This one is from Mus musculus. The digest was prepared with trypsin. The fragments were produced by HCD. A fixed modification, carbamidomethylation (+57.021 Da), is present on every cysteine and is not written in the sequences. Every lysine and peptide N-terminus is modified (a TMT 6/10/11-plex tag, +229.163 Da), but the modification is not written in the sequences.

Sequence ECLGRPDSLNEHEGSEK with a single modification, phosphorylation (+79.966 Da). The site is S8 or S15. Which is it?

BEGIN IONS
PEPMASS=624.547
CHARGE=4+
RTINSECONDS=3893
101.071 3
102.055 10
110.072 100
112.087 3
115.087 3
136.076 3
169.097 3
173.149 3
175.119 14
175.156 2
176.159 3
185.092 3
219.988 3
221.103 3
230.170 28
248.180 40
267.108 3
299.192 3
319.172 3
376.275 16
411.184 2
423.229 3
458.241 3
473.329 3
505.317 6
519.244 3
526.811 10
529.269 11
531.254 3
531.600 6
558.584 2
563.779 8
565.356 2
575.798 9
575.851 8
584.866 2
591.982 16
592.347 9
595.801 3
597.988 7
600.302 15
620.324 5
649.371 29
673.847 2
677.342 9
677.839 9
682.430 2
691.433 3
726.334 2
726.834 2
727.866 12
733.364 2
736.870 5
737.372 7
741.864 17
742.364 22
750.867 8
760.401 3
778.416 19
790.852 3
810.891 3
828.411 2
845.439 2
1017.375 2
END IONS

With the modification at S8, the peptide reads ECLGRPDS[+79.9663]LNEHEGSEK. Compatible with y3 at 592.347, y4 at 649.371 and y5 at 778.416: S8. Not compatible: S15.

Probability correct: 99%
Explained peaks: 110.072 [Imm-H]; 649.371 [y4]; 230.170 [whole tag]; 742.364 [b11-H3PO4(2+) 13C]; 778.416 [y5]; 741.864 [b11-H3PO4(2+)]; 376.275 [y1]; 529.269 [b7(2+)]; 102.055 [Imm-E]; 677.839 [b10-H3PO4(2+) 13C]; 677.342 [b10-H3PO4(2+)]; 592.347 [y3]; 563.779 [b8-H3PO4(2+)]; 505.317 [y2]; 620.324 [b9-H3PO4(2+)]; 267.108 [internal EH]; 519.244 [b2]; 760.401 [y5-H2O]; 112.087 [Imm-R-NH3]; 423.229 [b5(2+)]; 458.241 [y6(2+)]; 790.852 [b11(2+)]; 726.834 [b10(2+) 13C]; 726.334 [b10(2+)]